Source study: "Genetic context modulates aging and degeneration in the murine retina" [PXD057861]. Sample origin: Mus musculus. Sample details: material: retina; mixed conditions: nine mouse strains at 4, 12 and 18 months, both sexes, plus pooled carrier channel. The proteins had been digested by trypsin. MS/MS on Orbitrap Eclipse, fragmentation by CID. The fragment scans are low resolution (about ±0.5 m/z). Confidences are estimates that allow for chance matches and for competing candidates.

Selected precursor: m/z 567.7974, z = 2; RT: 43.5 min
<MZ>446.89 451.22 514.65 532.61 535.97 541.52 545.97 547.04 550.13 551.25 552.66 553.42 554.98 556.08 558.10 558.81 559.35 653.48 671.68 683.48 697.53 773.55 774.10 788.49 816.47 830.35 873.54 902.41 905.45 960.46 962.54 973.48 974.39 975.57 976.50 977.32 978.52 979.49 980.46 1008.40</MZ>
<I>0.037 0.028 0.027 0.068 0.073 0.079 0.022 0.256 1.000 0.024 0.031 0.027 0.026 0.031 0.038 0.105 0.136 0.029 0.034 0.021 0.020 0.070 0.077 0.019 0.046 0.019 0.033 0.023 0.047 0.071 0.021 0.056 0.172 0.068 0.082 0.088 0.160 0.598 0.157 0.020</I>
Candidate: (tmtpro)-FNSYGSR
ID confidence: weak
Runners-up: (tmtpro)-NYFSGSR (weak)
The fragments do not clearly separate these candidates.
Peak assignments for the first candidate:
y6: 683.48
b3 +(tmtpro)-FNS: 653.48
b4 +Y: 816.47
b5 +G: 873.54
b6 +S: 960.46
a4: 788.49
precursor-H2O 2+: 558.81